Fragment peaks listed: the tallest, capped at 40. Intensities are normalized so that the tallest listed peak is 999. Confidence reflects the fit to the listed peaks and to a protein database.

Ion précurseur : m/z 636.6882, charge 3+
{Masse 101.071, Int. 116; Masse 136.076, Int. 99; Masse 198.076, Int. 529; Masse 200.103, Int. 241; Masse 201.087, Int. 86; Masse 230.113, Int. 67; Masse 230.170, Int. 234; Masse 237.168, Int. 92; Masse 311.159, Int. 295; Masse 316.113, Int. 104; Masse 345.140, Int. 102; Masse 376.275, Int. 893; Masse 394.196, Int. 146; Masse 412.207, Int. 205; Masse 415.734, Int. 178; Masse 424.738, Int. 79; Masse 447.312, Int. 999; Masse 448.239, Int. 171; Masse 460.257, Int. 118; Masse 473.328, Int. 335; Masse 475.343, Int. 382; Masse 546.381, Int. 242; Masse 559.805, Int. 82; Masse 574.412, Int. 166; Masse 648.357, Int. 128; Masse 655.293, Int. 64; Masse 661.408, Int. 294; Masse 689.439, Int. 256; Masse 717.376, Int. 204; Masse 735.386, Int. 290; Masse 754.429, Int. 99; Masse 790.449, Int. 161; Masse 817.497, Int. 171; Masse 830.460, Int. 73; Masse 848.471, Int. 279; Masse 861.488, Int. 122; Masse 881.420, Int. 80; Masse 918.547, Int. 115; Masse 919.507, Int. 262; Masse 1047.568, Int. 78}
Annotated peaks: imm Q at 101.07, internal AQ at 200.10, internal AE at 201.09, cleaved tag at 230.17, internal AED at 316.11, y1 at 376.28, y2 at 447.31, b1 at 448.24, y3 at 546.38, b3 at 648.36, y4 at 661.41, b4-H2O at 717.38, b4 at 735.39, y5 at 790.45, b5-H2O at 830.46, b5 at 848.47, y6 at 861.49, b6 at 919.51, b7 at 1047.57
Call: [TMT6plex]-W[Dioxidation]SLSLAQAEDVAK[TMT6plex] (prob. 90%)
Mods: a TMT 6/10/11-plex tag on the N-terminus, dioxidation on W1 and a TMT 6/10/11-plex tag on K13 | Elemental formula: C79[13C]8H140N18[15N]2O27 | Precursor error: +1.1 ppm | Share of listed intensity explained: 58% | Bonds covered: 11 of 12 | Protein match: Phosphoenolpyruvate synthase (DQK91_06945, A0A6P1ZK04) | Taxon: Oceanidesulfovibrio marinus | Precursor neutral mass: 1907.043 Da | Residues the ladder does not order: S2-L3

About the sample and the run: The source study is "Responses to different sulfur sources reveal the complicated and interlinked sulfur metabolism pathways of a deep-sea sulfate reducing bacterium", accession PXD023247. This sample is of Oceanidesulfovibrio marinus origin. Experimental condition: run type: fraction series; strain: CS1; material: cells. Protease for the digest: trypsin. Recorded with HCD fragmentation (instrument: Q Exactive Plus).